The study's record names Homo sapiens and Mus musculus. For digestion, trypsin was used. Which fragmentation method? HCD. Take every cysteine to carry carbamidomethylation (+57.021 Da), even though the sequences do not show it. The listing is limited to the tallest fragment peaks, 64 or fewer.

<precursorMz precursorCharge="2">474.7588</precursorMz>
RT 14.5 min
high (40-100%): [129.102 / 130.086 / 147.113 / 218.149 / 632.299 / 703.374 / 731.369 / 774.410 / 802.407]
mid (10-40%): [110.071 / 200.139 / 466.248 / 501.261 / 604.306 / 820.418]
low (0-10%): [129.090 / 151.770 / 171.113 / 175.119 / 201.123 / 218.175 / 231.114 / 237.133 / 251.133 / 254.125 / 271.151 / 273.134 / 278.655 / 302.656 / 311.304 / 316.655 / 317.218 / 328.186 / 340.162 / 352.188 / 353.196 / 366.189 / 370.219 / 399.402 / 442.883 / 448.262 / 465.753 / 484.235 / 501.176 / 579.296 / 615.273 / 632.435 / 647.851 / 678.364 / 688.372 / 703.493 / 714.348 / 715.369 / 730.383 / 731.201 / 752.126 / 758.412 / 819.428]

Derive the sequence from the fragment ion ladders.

Since the precursor at m/z 474.7588 has charge 2+, its neutral mass is 947.503 Da.

y ions: C-terminus first, starting mass water plus a proton (19.018):
y1 147.113: +128.095 = K
y2 218.149: +71.036 = A
y3 317.218: +99.069 = V
y4 448.262: +131.044 = M
y5 579.296: +131.034 = M
y6 678.364: +99.068 = V
From: last y ion; to: whole peptide (MH+); difference: 270.15 = perhaps N + R (order unknown)

b-ion ladder, read starting at the N-terminus, from a single proton (1.007):
b2 271.151: +270.144 = perhaps N + R (order unknown)
b3 370.219: +99.068 = V
b4 501.261: +131.042 = M
b5 632.299: +131.038 = M
b6 731.369: +99.070 = V
b7 802.407: +71.038 = A
Remainder from the last b ion to MH+ minus water: 128.09 = K

Combined: [270.144 Da]VMMVAK. These steps give only the mass of each gap.

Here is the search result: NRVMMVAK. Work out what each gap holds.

270.144 = NR (calculated 270.144)
The whole peptide comes to 947.504 Da, against 947.503 measured.

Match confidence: secure
Annotated peaks: 147.11 y1, 218.15 y2, 317.22 y3, 448.26 y4, 579.30 y5, 678.36 y6, 271.15 b2, 370.22 b3, 501.26 b4, 251.13 b4^2, 632.30 b5, 316.66 b5^2, 731.37 b6, 366.19 b6^2, 802.41 b7, 129.10 y1-18, 130.09 y1-17, 200.14 y2-18, 201.12 y2-17, 254.13 b2-17, 353.20 b3-17, 484.24 b4-17, 615.27 b5-17, 714.35 b6-17, 604.31 a5, 703.37 a6, 774.41 a7, 465.75 prec-18^2, 466.25 prec-17^2, 171.11 int(VA), 231.11 int(VM)